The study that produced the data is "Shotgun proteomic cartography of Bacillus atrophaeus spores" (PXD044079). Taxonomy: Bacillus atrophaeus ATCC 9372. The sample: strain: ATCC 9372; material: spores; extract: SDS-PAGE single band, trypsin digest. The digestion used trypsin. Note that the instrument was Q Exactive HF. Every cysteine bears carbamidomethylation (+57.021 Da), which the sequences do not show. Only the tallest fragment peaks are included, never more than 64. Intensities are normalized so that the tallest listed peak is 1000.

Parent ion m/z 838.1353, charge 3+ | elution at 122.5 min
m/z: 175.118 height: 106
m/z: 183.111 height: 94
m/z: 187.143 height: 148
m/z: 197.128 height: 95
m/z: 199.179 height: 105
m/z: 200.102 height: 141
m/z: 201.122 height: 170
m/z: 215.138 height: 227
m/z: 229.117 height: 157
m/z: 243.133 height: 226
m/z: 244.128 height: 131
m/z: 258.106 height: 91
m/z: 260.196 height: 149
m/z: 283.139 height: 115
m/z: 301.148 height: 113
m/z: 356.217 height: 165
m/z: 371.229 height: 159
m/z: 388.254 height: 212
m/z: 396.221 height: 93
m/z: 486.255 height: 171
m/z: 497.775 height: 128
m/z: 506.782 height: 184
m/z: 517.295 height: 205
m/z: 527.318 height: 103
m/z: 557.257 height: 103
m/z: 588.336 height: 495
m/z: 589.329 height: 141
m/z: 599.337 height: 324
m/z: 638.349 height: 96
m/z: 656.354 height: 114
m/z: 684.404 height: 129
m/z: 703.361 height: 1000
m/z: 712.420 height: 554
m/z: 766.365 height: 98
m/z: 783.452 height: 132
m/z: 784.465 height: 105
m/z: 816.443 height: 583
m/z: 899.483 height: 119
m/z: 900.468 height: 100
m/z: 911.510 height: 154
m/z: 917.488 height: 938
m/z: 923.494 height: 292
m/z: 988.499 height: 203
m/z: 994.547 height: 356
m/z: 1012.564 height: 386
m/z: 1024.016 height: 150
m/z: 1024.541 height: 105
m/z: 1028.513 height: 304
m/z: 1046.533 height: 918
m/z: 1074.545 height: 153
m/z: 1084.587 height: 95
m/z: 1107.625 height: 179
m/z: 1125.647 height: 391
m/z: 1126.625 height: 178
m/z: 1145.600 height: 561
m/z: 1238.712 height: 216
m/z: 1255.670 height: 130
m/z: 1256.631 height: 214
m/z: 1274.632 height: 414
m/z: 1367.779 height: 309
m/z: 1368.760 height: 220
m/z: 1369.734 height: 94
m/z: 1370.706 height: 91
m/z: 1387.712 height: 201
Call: DKLELIAQTLLEVETLDAEQIK, probability 90%
Mods: none | Formula: C111H190N26O39 | Precursor error: +6.3 ppm | Bonds covered: 18 of 21 | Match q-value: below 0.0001 | Source protein: ATP-dependent zinc metalloprotease FtsH (ftsH, A0ABN3ZFS3) | Protein positions: 577-598 | Observed mass: 2511.384 Da
Matched peaks:
  187.143 internal TL-CO
  197.128 internal TL-H2O
  200.102 internal AQ
  201.122 internal EV-CO
  215.138 internal TL
  229.117 internal EV
  243.133 internal LE
  244.128 b2
  258.106 internal EQ
  260.196 y2
  283.139 internal AQT-H2O
  301.148 internal AQT
  356.217 internal LEL
  371.229 y3-NH3
  388.254 y3
  486.255 b4
  497.775 b9-H2O++
  506.782 b9++
  517.295 y4
  588.336 y5
  599.337 b5
  703.361 y6
  712.420 b6
  783.452 b7
  816.443 y7
  899.483 y8-H2O
  900.468 y8-NH3
  911.510 b8
  917.488 y8
  994.547 b9-H2O
  1012.564 b9
  1028.513 y9-H2O
  1046.533 y9
  1107.625 b10-H2O
  1125.647 b10
  1126.625 y20-NH3++
  1145.600 y10
  1256.631 y11-H2O
  1274.632 y11
  1367.779 b12
  1370.706 y12-NH3
  1387.712 y12